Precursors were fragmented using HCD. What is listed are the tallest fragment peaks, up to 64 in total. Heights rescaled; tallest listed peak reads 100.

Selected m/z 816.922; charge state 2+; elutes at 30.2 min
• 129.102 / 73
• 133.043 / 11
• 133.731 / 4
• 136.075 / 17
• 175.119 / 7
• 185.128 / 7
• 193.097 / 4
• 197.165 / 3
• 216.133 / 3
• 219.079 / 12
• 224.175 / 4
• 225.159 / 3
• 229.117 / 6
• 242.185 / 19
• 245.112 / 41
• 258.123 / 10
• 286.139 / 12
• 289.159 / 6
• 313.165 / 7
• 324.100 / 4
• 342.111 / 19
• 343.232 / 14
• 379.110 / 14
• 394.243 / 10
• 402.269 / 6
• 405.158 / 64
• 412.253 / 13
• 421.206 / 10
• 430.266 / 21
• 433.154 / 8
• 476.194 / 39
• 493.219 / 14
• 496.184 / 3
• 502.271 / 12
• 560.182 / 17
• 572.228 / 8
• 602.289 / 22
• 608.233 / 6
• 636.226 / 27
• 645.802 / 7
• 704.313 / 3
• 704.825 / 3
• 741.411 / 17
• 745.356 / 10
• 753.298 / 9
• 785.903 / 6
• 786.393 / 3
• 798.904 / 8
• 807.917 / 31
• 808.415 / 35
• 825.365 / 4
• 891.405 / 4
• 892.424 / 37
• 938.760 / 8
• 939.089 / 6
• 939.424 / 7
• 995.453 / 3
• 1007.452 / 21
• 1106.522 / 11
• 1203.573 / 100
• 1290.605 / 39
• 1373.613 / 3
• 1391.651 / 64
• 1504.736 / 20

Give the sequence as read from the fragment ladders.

A precursor at m/z 816.922 with charge 2+ means a neutral mass of 1631.829 Da.

Beginning at water plus a proton (19.018), read the y ions from the C-terminus:
y1 175.119: +156.101 = R
y2 289.159: +114.040 = N
y4 502.271: +213.112 = maybe G + R, or N + V; order not shown
y6 745.356: +243.085 = maybe D + Q, or E + N, or G + W; order not shown
y7 892.424: +147.068 = F
y8 1007.452: +115.028 = D
y9 1106.522: +99.070 = V
y10 1203.573: +97.051 = P
y11 1290.605: +87.032 = S
y12 1391.651: +101.046 = T
y13 1504.736: +113.085 = L/I
From the final y ion to the full peptide (MH+): 128.10 = K

b ions read from the N-terminal end; the starting point is a proton (1.007):
b2 242.185: +241.178 = maybe K + L/I; order not shown
b3 343.232: +101.047 = T
b4 430.266: +87.034 = S
b? 741.411: +311.145 = a gap of unknown composition

So far the sequence reads KLTSPVDF<243.085><213.112>NR, with masses in place of the unread parts. Each L may be isoleucine.

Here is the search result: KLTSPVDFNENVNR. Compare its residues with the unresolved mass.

243.085: NE, 243.086 by calculation
213.112: NV, 213.111 by calculation
Whole peptide: calculated 1631.827 Da, measured 1631.829.

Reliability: firm, 99%
Fragment assignments:
m/z 1203.573: y10
m/z 1391.651: y12
m/z 1290.605: y11
m/z 892.424: y7
m/z 808.415: parent-H2O^2 isotope
m/z 807.917: parent-H2O^2
m/z 602.289: y10^2
m/z 430.266: b4
m/z 1007.452: y8
m/z 1504.736: y13
m/z 242.185: b2
m/z 741.411: b7
m/z 343.232: b3
m/z 412.253: b4-H2O
m/z 502.271: y4
m/z 286.139: int. TSP
m/z 1106.522: y9
m/z 745.356: y6
m/z 645.802: y11^2
m/z 175.119: y1
m/z 402.269: a4
m/z 289.159: y2
m/z 224.175: b2-H2O
m/z 225.159: b2-NH3